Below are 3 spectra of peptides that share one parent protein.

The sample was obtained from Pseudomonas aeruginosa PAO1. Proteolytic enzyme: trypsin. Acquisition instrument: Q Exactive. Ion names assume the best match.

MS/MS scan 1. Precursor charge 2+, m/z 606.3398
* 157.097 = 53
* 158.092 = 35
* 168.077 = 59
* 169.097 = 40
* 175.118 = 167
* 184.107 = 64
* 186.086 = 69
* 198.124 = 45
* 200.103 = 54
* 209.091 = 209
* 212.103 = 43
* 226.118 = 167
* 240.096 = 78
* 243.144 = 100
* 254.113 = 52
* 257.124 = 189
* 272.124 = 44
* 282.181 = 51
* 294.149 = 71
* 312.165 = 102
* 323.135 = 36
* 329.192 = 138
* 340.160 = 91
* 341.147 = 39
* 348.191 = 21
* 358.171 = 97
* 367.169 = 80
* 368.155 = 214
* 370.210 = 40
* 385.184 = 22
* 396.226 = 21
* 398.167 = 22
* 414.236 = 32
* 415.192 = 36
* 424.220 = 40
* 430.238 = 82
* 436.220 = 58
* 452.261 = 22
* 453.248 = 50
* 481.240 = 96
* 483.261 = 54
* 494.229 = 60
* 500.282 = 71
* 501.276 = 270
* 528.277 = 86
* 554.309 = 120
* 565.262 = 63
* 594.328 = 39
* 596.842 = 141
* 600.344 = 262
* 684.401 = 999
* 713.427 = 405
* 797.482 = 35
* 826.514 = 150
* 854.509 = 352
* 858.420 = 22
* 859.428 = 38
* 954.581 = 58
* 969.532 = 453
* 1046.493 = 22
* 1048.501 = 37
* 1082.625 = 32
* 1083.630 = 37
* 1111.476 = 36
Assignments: y6 684.401; y9 969.532; y8 854.509; b2-NH3 226.118; y1 175.118; b2 243.144; b3 358.171; b3-H2O 340.160; b5 528.277; a5 500.282; int(IPA) 282.181; b3-NH3 341.147; b4 415.192; y1-NH3 158.092; y7 797.482; int(KDGI) 414.236; b4-NH3 398.167; b8-H2O^2 396.226
Candidate: NKDGIPAIVER
How sure: 99%
Could also be: none

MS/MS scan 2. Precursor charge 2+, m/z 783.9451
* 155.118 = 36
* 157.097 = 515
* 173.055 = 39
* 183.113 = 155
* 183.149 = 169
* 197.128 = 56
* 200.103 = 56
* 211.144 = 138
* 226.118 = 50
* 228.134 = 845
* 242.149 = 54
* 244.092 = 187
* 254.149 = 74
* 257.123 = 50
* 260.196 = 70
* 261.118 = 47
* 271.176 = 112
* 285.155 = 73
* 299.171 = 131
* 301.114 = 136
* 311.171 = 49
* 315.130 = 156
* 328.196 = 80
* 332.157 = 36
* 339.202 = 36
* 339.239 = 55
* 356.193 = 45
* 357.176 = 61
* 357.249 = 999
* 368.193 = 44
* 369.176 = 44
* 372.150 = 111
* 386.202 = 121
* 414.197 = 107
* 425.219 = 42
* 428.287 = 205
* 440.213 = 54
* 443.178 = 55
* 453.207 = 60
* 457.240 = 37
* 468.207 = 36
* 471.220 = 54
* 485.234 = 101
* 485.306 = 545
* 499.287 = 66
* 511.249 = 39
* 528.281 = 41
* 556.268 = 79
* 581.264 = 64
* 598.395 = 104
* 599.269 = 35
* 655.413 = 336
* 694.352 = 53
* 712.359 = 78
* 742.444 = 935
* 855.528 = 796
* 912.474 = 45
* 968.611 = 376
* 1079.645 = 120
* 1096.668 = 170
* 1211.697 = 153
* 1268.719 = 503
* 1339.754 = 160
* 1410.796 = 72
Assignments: y3 357.249; y8 742.444; b3 228.134; y9 855.528; y5 485.306; b2 157.097; y13 1268.719; y10 968.611; y7 655.413; y4 428.287; int(DQ) 244.092; y11 1096.668; int(PI-CO) 183.149; y14 1339.754; int(AAGD) 315.130; y12 1211.697; int(PI) 211.144; int(GDQ) 301.114; b4 299.171; y11-NH3 1079.645; a4 271.176; int(AGDQ) 372.150; int(GDQL) 414.197; y6 598.395; a5 328.196; b8 712.359; y15 1410.796; y2 260.196; b7-H2O 581.264; int(DQL) 357.176; b6-H2O 453.207; int(AAG) 200.103; y3-H2O 339.239; int(QL) 242.149; b6 471.220; b8-H2O 694.352; int(GAP) 226.118; b10 912.474; b5 356.193; int(GD) 173.055; int(IGAP) 339.202
Candidate: GVAAGDQLISGIGAPIK
How sure: 99%
Could also be: none

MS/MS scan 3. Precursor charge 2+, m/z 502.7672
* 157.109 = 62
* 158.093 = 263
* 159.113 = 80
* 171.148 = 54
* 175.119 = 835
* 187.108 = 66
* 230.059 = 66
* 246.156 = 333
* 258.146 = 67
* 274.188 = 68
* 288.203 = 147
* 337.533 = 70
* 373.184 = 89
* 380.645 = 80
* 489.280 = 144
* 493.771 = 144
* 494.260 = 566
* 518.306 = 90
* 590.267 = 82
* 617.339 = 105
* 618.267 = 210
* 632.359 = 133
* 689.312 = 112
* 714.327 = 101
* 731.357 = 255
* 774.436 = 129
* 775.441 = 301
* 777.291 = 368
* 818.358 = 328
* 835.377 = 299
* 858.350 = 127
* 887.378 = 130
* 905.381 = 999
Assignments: y1 175.119; precursor-NH3^2 494.260; y1-NH3 158.093; b6 731.357; b5 618.267; precursor-H2O^2 493.771; y5 632.359; b6-NH3 714.327; y4 518.306; b3 373.184; y2 274.188; y1-H2O 157.109
Candidate: RTDNMIVR
How sure: 99%
Could also be: none

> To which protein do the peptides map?
Large ribosomal subunit protein uL2 (rplB, Q9HWD8).

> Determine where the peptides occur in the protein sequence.
NKDGIPAIVER (70-80), GVAAGDQLISGIGAPIK (109-125), RTDNMIVR (263-270).

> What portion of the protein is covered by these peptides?
They cover 13% of the protein, 36 of its 273 residues.